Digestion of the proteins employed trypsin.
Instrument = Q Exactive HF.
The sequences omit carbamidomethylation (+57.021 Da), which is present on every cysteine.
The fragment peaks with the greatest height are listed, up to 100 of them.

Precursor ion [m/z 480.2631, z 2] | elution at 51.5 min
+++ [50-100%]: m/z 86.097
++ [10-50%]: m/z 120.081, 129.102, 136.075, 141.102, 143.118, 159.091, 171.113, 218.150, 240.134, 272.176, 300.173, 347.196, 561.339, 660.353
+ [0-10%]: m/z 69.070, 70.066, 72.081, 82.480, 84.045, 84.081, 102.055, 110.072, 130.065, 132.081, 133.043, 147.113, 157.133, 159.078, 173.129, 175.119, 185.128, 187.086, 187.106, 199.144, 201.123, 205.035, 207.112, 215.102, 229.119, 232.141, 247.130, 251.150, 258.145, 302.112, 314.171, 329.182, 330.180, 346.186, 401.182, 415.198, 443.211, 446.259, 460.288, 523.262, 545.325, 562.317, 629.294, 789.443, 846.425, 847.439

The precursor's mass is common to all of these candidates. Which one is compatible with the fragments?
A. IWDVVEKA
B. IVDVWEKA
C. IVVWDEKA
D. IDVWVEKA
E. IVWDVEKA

A: IWDVVEKA.

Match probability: 99%
Peaks accounted for: 72.08 = immonium V, 84.05 = immonium E-H2O, 84.08 = immonium K-NH3, 86.10 = immonium L/I, 102.06 = immonium E, 159.09 = immonium W, 187.11 = int. DV-CO, 199.14 = int. VV, 201.12 = y2-NH3+, 215.10 = int. DV, 218.15 = y2+, 229.12 = int. VE, 240.13 = int. EK-H2O, 258.15 = int. EK, 272.18 = a2+, 300.17 = b2+, 302.11 = int. WD, 314.17 = int. DVV, 329.18 = y3-H2O+, 347.20 = y3+, 401.18 = int. WDV, 415.20 = b3+, 443.21 = int. DVVE, 446.26 = y4+, 545.33 = y5+, 660.35 = y6+, 846.43 = y7+